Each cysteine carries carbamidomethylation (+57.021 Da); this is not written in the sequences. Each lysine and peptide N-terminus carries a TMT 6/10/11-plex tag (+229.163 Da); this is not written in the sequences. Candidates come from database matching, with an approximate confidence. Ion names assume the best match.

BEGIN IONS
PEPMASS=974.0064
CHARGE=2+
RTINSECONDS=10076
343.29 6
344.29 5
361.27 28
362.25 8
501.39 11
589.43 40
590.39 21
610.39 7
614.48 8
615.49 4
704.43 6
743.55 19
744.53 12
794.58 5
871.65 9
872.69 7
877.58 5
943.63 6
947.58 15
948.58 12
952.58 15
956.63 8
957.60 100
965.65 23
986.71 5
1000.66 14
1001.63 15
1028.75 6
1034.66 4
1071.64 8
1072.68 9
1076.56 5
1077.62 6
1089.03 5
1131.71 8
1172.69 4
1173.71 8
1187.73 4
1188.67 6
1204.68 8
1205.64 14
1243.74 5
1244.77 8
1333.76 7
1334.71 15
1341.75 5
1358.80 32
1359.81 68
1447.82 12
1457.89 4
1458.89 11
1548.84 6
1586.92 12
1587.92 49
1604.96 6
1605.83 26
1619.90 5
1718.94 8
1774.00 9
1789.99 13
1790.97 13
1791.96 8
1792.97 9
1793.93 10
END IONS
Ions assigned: y2 361.27; y4 589.43; y5 704.43; y8 947.58; y9 1076.56; y10 1204.68; y11 1333.76; y14 1604.96; b3 501.39; b4 614.48; b5 743.55; b6 871.65; b7 1000.66; b8 1071.64; b9 1172.69; b10 1243.74; b11 1358.80; b12 1457.89; b13 1586.92; y10-NH3 1187.73; y14-NH3 1587.92; b11-NH3 1341.75; y2 iso1 362.25; b4 iso1 615.49; b5 iso1 744.53
Shortlist:
  LGTLEQEATADVEWR (confidence 99%)
Modifications: only the fixed ones; Intensity explained: 38%; Bonds covered: 12 of 14; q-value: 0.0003; Species: Homo sapiens; Precursor neutral mass: 1945.998 Da; Order taken from the database: G2-T3, W14-R15

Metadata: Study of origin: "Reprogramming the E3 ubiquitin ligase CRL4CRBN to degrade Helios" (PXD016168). Sample: Homo sapiens. Experimental condition: run type: fraction series; strain: Jurkat; material: cells; health: T-cell acute lymphoblastic leukemia cell line; time: 4 hours; tmt channels: vehicle (DMSO) x3, ALV1 1 µM, ALV2 1 µM; fraction: 13. Enzyme used for proteolysis: trypsin. Spectra were recorded on Orbitrap Fusion Lumos using CID fragmentation. Fragments were measured at unit resolution, so match them within 0.5 m/z.